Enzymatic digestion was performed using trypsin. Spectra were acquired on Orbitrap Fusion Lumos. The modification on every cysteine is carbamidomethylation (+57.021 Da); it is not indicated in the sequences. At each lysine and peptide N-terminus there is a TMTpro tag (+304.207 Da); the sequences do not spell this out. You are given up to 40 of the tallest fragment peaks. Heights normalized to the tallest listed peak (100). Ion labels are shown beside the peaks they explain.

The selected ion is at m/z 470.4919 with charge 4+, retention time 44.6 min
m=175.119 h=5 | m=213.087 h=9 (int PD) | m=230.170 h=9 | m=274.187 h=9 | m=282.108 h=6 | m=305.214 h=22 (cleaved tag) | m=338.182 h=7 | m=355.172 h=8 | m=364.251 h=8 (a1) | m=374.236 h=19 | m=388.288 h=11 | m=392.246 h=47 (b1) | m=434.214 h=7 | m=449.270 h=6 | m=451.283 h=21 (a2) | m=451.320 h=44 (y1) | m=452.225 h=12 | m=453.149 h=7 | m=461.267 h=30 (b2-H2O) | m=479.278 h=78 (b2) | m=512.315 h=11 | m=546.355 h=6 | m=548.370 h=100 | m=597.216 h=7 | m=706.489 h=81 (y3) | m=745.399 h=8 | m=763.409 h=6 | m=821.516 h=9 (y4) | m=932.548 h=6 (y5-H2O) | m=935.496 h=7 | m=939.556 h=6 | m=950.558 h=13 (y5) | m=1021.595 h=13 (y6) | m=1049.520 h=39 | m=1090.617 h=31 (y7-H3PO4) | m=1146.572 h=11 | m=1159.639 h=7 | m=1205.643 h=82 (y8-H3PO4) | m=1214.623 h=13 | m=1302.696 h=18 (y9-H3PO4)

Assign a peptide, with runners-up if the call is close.
SSPDS(ph)AEDVRK (98%)